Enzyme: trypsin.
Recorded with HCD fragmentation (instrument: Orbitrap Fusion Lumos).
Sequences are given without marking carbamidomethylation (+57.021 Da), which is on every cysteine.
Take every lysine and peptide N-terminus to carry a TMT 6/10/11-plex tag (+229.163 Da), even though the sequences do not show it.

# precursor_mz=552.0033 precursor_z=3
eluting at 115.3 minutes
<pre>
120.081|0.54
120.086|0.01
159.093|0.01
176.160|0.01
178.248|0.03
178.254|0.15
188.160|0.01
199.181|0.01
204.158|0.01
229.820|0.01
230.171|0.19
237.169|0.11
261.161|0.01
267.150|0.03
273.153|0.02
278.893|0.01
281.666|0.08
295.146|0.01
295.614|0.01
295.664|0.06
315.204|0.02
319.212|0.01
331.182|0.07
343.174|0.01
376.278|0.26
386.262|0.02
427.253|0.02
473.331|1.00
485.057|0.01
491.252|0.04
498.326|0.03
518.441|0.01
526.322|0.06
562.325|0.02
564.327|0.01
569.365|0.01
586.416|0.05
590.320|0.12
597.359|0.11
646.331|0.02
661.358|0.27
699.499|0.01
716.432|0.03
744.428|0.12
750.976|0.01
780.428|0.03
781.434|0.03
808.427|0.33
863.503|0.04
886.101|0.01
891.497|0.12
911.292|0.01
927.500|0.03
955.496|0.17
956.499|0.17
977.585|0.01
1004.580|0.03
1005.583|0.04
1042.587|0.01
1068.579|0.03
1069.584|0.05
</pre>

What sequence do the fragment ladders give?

The uncharged mass of the precursor at m/z 552.0033 (3+) is 1652.988 Da.

The y series goes from the C-terminus, and its starting value is water plus a proton (19.018):
y1 376.278: +357.260 = K(+229.16)
y2 473.331: +97.053 = P
y3 586.416: +113.085 = L/I
y4 699.499: +113.083 = L/I
Remainder from the last y ion to MH+: 954.50 = a gap that this step does not resolve

For the b series, read from the N-terminus and start from a proton (1.007):
b2 491.252: +490.245 = possibly C(+57.02) + T, or M(+15.99) + N, after taking off the terminal +229.16 (order not shown)
b3 590.320: +99.068 = V
b4 661.358: +71.038 = A
b5 808.427: +147.069 = F
b6 955.496: +147.069 = F
b7 1068.579: +113.083 = L/I
Gap from the last b ion to MH+ - H2O: 567.41 = a gap that this step does not resolve

So far the sequence reads (490.245 Da)VAFFLLPK, with masses in place of the unread parts. L stands for leucine or isoleucine, which have the same mass.

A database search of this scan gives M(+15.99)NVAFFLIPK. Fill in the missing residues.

490.245 = (+229.16)-M(+15.99)N (calculated 490.241)
Calculated mass 1652.973 Da; observed 1652.988 Da.

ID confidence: 99%
Fragment assignments:
imm. F	120.081
tag ion	230.171
y2++	237.169
FL internal	261.161
FF-CO internal	267.150
FF internal	295.146
y1	376.278
b2-CH4SO	427.253
y2	473.331
b2	491.252
b3-CH4SO	526.322
a3	562.325
y3	586.416
b3	590.320
b4-CH4SO	597.359
b4	661.358
y4	699.499
b5-CH4SO	744.428
a5	780.428
a5 iso1	781.434
b5	808.427
b6-CH4SO	891.497
a6	927.500
b6	955.496
b6 iso1	956.499
b7-CH4SO	1004.580
b7-CH4SO iso1	1005.583
b7	1068.579